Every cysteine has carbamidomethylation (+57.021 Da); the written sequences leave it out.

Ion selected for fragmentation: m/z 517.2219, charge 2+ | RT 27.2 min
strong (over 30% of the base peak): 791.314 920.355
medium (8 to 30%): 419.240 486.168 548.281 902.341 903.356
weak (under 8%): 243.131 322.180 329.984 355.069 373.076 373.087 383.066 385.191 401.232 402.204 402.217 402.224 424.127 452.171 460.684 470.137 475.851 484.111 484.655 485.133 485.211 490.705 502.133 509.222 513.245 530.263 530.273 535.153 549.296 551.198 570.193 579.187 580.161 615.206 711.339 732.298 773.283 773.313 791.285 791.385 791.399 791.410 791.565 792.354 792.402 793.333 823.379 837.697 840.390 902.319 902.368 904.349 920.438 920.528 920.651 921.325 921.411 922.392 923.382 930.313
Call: IEY[Phospho]EPFR
Confidence: 99%
Monoisotopic mass: 1032.4318 Da
Mass error: -2.4 ppm
Share of listed intensity explained: 72%
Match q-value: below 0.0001
Source protein: Probable ATP-dependent RNA helicase DDX46 (DDX46, Q7L014)
Species: Homo sapiens
Precursor neutral mass: 1032.429 Da
Residues whose order the peaks leave open: P5-R7
Explained peaks: {"y3": 419.240, "y4": 548.281, "y5": 791.314, "y6": 920.355, "y6++": 460.684, "b2": 243.131, "b3": 486.168, "b4": 615.206, "y3-H2O": 401.232, "y3-NH3": 402.217, "y4-H2O": 530.273, "y6-H2O": 902.341, "y6-NH3++": 452.171}

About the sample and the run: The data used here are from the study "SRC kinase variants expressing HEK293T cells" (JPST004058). Organism of origin: Homo sapiens. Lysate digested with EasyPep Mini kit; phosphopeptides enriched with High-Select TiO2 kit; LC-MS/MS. The sample was digested using trypsin.